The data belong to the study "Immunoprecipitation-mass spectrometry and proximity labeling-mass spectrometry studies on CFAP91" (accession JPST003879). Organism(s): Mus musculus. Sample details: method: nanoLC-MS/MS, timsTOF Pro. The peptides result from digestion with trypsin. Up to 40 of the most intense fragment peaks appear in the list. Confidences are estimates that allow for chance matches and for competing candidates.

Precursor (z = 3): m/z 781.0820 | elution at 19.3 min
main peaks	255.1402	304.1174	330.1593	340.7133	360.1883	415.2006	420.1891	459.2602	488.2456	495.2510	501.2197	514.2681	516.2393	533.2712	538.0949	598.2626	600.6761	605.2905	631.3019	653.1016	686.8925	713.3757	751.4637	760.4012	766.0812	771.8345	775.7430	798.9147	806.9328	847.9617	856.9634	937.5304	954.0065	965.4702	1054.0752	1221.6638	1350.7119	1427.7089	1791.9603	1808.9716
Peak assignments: y6^2 340.7133; internal PVY 360.1883; internal PVYV 459.2602; b5-NH3 516.2393; b5 533.2712; y7 751.4637; y14^2 806.9328; y15-NH3^2 847.9617; y8 937.5304; y19^2 1054.0752; y11 1221.6638; y12 1350.7119; y16-NH3 1791.9603; y16 1808.9716
Shortlist:
1) FSIANPVYVENVAWAHILAAR	high
Error: -5.9 ppm | Explained intensity: 47% | Bond coverage: 8 of 20 | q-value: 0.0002 | Protein: 3 beta-hydroxysteroid dehydrogenase/Delta 5-->4-isomerase type 1 (Hsd3b1, P24815) | Position in protein: 218-238 | Precursor neutral mass: 2340.224 Da | Order taken from the database: F1-S2, I3-N5, P6-V7, Y8-V9, N11-A13, H16-R21